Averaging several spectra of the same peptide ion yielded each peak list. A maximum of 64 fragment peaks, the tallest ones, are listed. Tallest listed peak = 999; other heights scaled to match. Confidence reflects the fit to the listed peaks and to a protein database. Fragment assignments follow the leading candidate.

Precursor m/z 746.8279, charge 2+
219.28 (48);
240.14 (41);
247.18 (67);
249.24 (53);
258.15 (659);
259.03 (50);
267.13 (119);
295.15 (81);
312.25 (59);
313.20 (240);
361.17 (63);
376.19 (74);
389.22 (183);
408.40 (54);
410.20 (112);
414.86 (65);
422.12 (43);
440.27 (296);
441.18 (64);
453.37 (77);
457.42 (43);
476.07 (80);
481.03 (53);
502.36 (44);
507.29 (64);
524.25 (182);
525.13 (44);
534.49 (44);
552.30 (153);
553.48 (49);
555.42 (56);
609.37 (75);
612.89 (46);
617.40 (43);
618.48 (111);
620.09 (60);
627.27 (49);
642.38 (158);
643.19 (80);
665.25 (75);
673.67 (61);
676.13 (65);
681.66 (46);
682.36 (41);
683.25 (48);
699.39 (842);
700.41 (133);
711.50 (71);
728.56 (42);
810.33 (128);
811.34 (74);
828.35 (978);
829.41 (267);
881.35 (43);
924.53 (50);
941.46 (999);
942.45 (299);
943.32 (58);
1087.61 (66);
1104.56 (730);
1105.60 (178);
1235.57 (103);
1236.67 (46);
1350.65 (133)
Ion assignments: 312.25 (y2 +HR); 440.27 (y3 +Q); 555.42 (y4 +D); 642.38 (y5 +S); 699.39 (y6 +G); 828.35 (y7 +E); 414.86 (y7++); 941.46 (y8 +L); 1104.56 (y9 +Y); 1235.57 (y10 +M); 618.48 (y10++); 1350.65 (y11 +D); 711.50 (y12++ +A); 258.15 (b3 +AAD); 389.22 (b4 +M); 552.30 (b5 +Y); 665.25 (b6 +L); 295.15 (y2-NH3); 682.36 (y6-NH3); 810.33 (y7-H2O); 924.53 (y8-NH3); 1087.61 (y9-NH3); 240.14 (b3-H2O); 361.17 (a4); 524.25 (a5); 441.18 (y3 isotope); 553.48 (b5 isotope); 643.19 (y5 isotope); 700.41 (y6 isotope); 829.41 (y7 isotope); 942.45 (y8 isotope); 1105.60 (y9 isotope); 1236.67 (y10 isotope)
What it could be:
1. AADMYLEGSDQHR, probability 99%
Elemental formula: C61H93N19O23S
Matched intensity: 79%
Protein match: Isoleucine--tRNA ligase (ileS, P00956)
Residues: 555-567
Stretches of unproven order: H12-R13

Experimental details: The sample material stems from Escherichia coli. Acquired with HCD fragmentation. Fragment tolerance: 0.5 m/z.